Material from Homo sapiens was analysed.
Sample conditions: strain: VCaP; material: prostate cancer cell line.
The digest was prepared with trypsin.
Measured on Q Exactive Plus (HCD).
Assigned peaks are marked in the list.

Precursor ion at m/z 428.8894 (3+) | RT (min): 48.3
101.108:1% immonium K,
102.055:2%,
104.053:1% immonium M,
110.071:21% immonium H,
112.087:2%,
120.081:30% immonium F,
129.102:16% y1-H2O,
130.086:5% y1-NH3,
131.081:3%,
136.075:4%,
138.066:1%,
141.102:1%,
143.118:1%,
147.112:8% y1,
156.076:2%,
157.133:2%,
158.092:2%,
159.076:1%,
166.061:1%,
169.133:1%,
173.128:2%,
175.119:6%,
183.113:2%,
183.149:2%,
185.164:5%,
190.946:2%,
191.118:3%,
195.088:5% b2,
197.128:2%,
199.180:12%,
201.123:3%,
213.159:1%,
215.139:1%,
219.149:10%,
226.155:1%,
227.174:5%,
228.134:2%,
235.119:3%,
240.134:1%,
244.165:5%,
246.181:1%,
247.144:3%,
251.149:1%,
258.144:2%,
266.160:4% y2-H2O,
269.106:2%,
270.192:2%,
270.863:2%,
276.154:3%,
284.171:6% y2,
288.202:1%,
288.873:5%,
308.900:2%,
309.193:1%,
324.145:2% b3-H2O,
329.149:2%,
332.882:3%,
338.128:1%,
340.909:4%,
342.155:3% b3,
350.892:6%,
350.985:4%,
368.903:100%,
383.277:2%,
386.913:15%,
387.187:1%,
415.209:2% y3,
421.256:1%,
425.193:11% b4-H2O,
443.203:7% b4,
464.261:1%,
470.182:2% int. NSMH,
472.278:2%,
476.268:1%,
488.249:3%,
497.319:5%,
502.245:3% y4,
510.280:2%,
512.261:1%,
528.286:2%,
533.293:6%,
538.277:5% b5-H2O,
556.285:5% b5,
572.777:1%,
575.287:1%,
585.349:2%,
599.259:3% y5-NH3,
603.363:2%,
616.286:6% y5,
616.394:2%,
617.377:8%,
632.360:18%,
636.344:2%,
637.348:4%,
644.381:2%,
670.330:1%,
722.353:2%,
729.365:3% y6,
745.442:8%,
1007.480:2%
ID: HGFTILNSMHK
Match probability: 0.99
Modified residues: none
Calculated monoisotopic mass: 1283.6445 Da
Precursor error: +1.5 ppm
Explained intensity: 30%
Cleavages seen: 9 of 10
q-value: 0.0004
Source protein: T-box transcription factor TBX2 (TBX2, Q13207)
Position in protein: 219-229
Observed mass: 1283.646 Da
Residues the ladder does not order: H1-G2